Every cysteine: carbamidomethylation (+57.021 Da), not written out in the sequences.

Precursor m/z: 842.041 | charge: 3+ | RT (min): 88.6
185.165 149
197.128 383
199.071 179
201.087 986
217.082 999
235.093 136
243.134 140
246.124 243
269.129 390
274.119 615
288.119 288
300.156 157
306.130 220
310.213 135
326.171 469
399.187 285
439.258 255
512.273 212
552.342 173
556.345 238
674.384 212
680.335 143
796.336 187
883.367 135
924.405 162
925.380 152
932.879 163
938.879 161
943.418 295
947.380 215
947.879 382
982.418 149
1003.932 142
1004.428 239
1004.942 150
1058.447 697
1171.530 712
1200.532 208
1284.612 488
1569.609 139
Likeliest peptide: SWVPHTFESELSDPVELLVAES with an iron(III) ion in place of three protons (+52.911 Da); the site is not settled (0.40)
Precursor neutral mass: 2523.101 Da
Peaks accounted for:
185.165 149 unassigned
197.128 383 unassigned
199.071 179 unassigned
201.087 986 unassigned
217.082 999 y2-18
235.093 136 y2
243.134 140 unassigned
246.124 243 a2
269.129 390 unassigned
274.119 615 b2
288.119 288 y3-18
300.156 157 int. VAE
306.130 220 y3
310.213 135 unassigned
326.171 469 unassigned
399.187 285 int. SDPV
439.258 255 unassigned
512.273 212 unassigned
552.342 173 unassigned
556.345 238 unassigned
674.384 212 unassigned
680.335 143 unassigned
796.336 187 unassigned
883.367 135 unassigned
924.405 162 unassigned
925.380 152 unassigned
932.879 163 unassigned
938.879 161 unassigned
943.418 295 unassigned
947.380 215 b16^2
947.879 382 b16^2+i
982.418 149 unassigned
1003.932 142 b17^2
1004.428 239 b17^2+i
1004.942 150 unassigned
1058.447 697 unassigned
1171.530 712 unassigned
1200.532 208 b10
1284.612 488 unassigned
1569.609 139 unassigned

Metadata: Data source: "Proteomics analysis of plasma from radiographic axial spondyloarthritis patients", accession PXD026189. The sample analysed here came from Homo sapiens. The sample: material: depleted plasma; treatment: adalimumab; clinical group: axial spondyloarthritis, non-responder. Proteins were digested with trypsin. The instrument was Q Exactive HF.